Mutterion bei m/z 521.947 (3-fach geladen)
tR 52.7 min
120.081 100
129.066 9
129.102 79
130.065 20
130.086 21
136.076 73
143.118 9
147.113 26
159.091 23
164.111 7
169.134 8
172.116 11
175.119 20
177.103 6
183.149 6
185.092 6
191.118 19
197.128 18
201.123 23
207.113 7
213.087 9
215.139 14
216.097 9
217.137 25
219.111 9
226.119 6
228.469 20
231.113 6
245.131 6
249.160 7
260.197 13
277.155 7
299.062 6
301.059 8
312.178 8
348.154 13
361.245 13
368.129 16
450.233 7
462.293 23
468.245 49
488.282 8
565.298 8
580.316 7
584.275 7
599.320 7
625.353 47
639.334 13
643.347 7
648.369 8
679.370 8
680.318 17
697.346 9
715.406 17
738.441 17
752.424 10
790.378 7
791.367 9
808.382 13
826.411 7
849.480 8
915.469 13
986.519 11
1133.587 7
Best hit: ELKDPDQLYTTLK
Conf.: secure
Alternative assignments: none close
Modified residues: none
Molecular formula: C70H114N16O24
Calculated mass: 1562.8192 Da
Protein's organism: Homo sapiens
Measured neutral mass: 1562.819 Da
Interpreted peaks:
120.081 100 ?
129.066 9 ?
129.102 79 y1-H2O
130.065 20 ?
130.086 21 y1-NH3
136.076 73 Y immonium
143.118 9 ?
147.113 26 y1
159.091 23 ?
164.111 7 ?
169.134 8 ?
172.116 11 ?
175.119 20 ?
177.103 6 ?
183.149 6 ?
185.092 6 ?
191.118 19 ?
197.128 18 ?
201.123 23 ?
207.113 7 ?
213.087 9 ?
215.139 14 a2
216.097 9 ?
217.137 25 ?
219.111 9 ?
226.119 6 ?
228.469 20 ?
231.113 6 ?
245.131 6 ?
249.160 7 ?
260.197 13 y2
277.155 7 ?
299.062 6 ?
301.059 8 ?
312.178 8 ?
348.154 13 ?
361.245 13 y3
368.129 16 ?
450.233 7 ?
462.293 23 y4
468.245 49 b4-H2O
488.282 8 ?
565.298 8 b5-H2O
580.316 7 ?
584.275 7 ?
599.320 7 ?
625.353 47 y5
639.334 13 ?
643.347 7 ?
648.369 8 ?
679.370 8 ?
680.318 17 ?
697.346 9 ?
715.406 17 ?
738.441 17 y6
752.424 10 ?
790.378 7 ?
791.367 9 ?
808.382 13 b7-H2O
826.411 7 ?
849.480 8 y7-NH3
915.469 13 ?
986.519 11 ?
1133.587 7 ?

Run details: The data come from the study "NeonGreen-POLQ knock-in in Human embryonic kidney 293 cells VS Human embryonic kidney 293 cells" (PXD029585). Material from Homo sapiens was analysed. Experimental condition: strain: HEK-293T; material: nuclear extract; extract: mNeonGreen-Trap immunoprecipitation. Cleaved with trypsin. The instrument in this experiment was Orbitrap Exploris 480; ions were fragmented by HCD.